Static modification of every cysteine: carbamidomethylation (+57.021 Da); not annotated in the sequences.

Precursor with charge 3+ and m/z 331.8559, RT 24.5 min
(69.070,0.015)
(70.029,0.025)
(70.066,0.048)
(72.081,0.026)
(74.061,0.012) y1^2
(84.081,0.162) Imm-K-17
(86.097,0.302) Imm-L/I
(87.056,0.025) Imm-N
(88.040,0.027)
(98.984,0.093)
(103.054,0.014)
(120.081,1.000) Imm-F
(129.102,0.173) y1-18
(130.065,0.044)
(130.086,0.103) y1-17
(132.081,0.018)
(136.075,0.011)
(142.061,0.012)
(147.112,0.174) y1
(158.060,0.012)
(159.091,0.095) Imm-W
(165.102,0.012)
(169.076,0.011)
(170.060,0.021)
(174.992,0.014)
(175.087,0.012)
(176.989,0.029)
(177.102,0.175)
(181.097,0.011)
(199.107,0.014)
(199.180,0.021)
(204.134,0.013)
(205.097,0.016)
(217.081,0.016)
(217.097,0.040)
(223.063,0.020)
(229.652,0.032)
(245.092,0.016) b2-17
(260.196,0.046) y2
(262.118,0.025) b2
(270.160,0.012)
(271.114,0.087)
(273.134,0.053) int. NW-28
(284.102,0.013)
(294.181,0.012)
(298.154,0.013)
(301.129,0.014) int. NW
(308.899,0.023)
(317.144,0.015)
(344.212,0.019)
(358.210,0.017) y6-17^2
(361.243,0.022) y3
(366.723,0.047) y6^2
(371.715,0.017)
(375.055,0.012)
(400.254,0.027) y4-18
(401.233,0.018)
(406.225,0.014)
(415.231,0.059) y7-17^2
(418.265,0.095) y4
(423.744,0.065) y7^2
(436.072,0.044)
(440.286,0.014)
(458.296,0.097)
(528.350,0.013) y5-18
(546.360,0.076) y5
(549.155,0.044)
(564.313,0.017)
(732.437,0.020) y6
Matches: {"FNWKGTIK": 0.99}
Formula: C48H72N12O11; Error: +1.5 ppm; Explained intensity: 67%; Bonds covered: 7 of 7; From protein: Cell growth-regulating nucleolar protein (LYAR, Q9NX58); Protein's organism: Homo sapiens; Measured neutral mass: 992.546 Da; Residues the ladder does not order: none

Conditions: The origin of the sample is Homo sapiens. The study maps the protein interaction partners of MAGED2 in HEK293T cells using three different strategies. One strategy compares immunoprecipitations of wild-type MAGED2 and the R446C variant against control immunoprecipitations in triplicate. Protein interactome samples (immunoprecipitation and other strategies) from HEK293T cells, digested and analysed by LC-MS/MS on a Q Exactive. Sample details: strain: HEK293T; material: cells. Enzyme: trypsin. Precursors were fragmented using HCD.